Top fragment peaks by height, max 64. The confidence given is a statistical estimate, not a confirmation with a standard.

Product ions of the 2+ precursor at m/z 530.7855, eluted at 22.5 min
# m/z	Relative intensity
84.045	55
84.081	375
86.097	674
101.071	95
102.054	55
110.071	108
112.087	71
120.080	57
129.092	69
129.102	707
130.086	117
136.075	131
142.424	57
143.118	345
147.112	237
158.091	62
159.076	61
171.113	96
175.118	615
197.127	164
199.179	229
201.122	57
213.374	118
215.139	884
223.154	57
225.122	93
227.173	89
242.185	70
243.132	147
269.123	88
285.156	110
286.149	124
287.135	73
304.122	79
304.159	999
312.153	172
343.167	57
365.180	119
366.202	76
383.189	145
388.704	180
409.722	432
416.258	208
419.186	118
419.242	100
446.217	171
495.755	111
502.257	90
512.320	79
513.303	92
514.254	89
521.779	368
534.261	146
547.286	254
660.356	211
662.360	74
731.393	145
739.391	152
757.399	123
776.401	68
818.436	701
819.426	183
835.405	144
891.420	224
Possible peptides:
- ELSALKDER [0.50]
- EISALKDER [0.50]
Explained peaks for the leading candidate:
175.118 y1
304.159 y2
419.186 y3
547.286 y4
660.356 y5
731.393 y6
366.202 y6(2+)
818.436 y7
409.722 y7(2+)
243.132 b2
757.399 b7
158.091 y1-NH3
286.149 y2-H2O
287.135 y2-NH3
225.122 b2-H2O
312.153 b3-H2O
383.189 b4-H2O
739.391 b7-H2O
102.054 a1
215.139 a2
521.779 precursor-H2O(2+)
159.076 internal SA
201.122 internal LS
242.185 internal LK
84.045 imm E-H2O
84.081 imm K-NH3
86.097 imm L/I
112.087 imm R-NH3

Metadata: In terms of species, the sample is from Maribacter sp. MAR_2009_72. Sample conditions: strain: MAR_2009_72 (DSM 29384); material: cells; medium: HaHa_100V with 0.3 g/L casamino acids; treatment: galactose; dose: 2 g/L; time: harvest at OD600 0.25. enzyme=trypsin. Tandem mass spectra were obtained on Q Exactive HF by means of HCD fragmentation.